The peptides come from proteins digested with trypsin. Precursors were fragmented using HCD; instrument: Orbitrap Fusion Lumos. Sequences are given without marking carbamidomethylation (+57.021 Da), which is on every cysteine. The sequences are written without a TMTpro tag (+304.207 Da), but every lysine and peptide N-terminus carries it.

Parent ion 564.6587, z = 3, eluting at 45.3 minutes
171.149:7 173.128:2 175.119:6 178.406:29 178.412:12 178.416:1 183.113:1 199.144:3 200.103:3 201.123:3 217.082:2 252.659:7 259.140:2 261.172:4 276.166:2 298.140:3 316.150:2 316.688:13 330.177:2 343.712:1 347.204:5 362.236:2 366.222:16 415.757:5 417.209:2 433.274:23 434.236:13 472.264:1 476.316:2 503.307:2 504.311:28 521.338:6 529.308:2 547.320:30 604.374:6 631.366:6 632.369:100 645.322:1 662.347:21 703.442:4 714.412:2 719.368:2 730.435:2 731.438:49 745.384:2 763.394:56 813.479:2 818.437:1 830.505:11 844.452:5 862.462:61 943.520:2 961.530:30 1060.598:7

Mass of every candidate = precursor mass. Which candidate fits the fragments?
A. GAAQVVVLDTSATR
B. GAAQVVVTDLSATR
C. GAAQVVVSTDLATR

B, sequence GAAQVVVTDLSATR.

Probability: 99%
Peak annotations:
b4 632.37
y8 862.46
y7 763.39
b5 731.44
y5 547.32
y9 961.53
b3 504.31
b2 433.27
y6 662.35
y4 434.24
b6 830.51
int. VV-CO 171.15
y10 1060.60
a4 604.37
y1 175.12
y3 347.20
y8-H2O 844.45
a5 703.44
int. VV 199.14
int. VT 201.12
int. VTD-H2O 298.14
int. AQ 200.10
y2-NH3 259.14
y9-H2O 943.52
y7-H2O 745.38
int. VTD 316.15
int. TD 217.08
y2 276.17
a3 476.32
b1 362.24
y5-H2O 529.31
y4-NH3 417.21
b6-NH3 813.48
int. VT-CO 173.13
b5-NH3 714.41
y3-NH3 330.18
int. VT-H2O 183.11
y6-NH3 645.32
y9-H2O^2+ 472.26